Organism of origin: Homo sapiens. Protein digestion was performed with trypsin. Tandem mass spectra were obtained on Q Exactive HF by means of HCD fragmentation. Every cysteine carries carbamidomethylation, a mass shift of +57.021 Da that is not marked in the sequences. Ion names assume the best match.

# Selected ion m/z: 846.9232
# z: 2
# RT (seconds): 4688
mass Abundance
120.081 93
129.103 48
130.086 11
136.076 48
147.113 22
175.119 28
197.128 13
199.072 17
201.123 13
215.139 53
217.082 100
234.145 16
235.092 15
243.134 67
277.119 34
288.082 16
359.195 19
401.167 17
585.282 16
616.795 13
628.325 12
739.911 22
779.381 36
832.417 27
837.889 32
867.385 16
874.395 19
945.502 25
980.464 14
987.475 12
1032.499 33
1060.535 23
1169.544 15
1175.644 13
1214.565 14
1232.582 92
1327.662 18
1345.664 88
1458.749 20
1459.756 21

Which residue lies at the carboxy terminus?
Residue: serine (S).

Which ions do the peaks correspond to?
235.092 y2, 359.195 b3, 628.325 b6, 832.417 b8, 945.502 b9, 1060.535 b10, 1232.582 b12, 616.795 b12^2, 1345.664 b13, 1458.749 b14, 217.082 y2-H2O, 1214.565 b12-H2O, 1327.662 b13-H2O, 215.139 internal-IE-CO, 243.134 internal-IE, 288.082 internal-DGD, 401.167 internal-IDGD, 120.081 F immonium, 1459.756 b14 13C

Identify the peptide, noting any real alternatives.
KTEPATGFIDGDLIES
Posterior probability: 0.99

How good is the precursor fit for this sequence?
Error in ppm: +3.8 (calculated m/z 846.9200).

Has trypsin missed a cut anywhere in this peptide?
The number of missed sites is 1: after K1.